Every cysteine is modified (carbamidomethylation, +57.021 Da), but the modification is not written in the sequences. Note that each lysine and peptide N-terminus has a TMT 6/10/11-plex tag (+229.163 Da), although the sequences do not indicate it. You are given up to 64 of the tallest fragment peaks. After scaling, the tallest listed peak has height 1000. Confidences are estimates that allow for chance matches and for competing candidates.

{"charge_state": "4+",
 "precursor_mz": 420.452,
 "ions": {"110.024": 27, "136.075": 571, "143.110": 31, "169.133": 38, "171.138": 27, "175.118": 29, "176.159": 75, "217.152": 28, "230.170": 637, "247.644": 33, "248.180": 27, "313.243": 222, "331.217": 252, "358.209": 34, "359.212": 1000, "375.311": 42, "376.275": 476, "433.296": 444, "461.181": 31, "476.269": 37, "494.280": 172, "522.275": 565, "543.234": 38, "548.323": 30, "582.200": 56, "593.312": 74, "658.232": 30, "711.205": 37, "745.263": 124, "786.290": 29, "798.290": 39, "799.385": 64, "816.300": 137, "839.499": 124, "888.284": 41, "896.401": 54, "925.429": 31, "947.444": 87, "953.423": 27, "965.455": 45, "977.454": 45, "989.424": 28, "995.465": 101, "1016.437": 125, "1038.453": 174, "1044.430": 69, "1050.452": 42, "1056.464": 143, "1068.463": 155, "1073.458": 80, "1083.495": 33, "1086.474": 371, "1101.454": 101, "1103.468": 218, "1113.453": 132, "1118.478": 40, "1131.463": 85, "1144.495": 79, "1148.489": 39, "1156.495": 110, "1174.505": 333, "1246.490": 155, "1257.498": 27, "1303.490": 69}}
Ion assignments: nothing assigned
Peptide call: no confident match
Neutral mass: 1677.779 Da

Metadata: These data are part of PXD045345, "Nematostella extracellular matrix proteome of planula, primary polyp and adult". The sample material stems from Nematostella vectensis. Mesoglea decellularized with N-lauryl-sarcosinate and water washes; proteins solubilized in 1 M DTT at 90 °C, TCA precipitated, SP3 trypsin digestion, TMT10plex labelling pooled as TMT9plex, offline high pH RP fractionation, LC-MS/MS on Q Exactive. Sample conditions: material: decellularized mesoglea (extracellular matrix). Proteins were proteolysed with trypsin. Recorded on Q Exactive.